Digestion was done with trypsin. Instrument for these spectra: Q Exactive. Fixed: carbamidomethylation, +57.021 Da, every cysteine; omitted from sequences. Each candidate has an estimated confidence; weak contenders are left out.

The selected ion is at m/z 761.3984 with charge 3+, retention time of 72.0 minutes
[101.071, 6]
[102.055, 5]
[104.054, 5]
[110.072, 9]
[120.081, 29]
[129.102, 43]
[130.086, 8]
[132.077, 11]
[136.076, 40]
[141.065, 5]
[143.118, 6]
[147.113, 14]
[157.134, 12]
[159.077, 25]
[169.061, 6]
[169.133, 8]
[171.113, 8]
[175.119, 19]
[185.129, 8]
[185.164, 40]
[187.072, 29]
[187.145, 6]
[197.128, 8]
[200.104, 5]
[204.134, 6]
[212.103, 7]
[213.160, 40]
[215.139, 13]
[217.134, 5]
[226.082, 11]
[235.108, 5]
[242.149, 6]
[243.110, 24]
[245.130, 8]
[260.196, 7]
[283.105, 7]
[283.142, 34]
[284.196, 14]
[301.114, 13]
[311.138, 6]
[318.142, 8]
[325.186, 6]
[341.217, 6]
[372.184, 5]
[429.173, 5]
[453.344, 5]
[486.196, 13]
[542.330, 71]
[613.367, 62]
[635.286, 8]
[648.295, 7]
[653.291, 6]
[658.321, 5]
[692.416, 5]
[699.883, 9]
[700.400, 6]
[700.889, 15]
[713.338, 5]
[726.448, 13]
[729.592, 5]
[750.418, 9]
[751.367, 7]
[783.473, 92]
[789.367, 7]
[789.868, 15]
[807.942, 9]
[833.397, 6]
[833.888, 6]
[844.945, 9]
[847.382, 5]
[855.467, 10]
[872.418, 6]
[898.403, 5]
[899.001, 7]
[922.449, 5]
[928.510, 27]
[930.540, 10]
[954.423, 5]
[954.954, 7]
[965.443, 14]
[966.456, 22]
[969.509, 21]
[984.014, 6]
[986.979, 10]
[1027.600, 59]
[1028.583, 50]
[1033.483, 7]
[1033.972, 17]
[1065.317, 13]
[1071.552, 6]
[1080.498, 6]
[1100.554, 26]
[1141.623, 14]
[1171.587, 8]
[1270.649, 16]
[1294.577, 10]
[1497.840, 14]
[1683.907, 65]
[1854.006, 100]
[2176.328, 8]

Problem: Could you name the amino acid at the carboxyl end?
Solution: The residue is lysine (K).

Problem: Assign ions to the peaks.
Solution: 147.113 y1; 260.196 y2; 542.330 y5; 613.367 y6; 726.448 y7; 783.473 y8; 930.540 y9; 1027.600 y10; 699.883 y13 2+; 1497.840 y14; 1683.907 y16; 899.001 y17 2+; 1854.006 y18; 187.072 b2; 301.114 b3; 429.173 b4; 486.196 b5; 129.102 y1-H2O; 130.086 y1-NH3; 169.061 b2-H2O; 283.105 b3-H2O; 653.291 b7-NH3; 159.077 a2; 143.118 int GL-CO; 157.134 int LA-CO; 171.113 int GL; 185.129 int LA; 212.103 int NP; 217.134 int PF-CO; 242.149 int GLA; 243.110 int NQ; 245.130 int PF; 283.142 int APN; 101.071 Imm-Q; 102.055 Imm-E; 120.081 Imm-F

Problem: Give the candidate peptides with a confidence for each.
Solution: DANQGLADVKENPFGIAPNALK
P(correct): 0.99
Lower-ranked matches: none close
Likely co-fragmented peptide: YSVAMNYQYLIR/2 at m/z 760.88, with 175.119 y1; 855.467 y6; 969.509 y7; 1100.554 y8; 1171.587 y9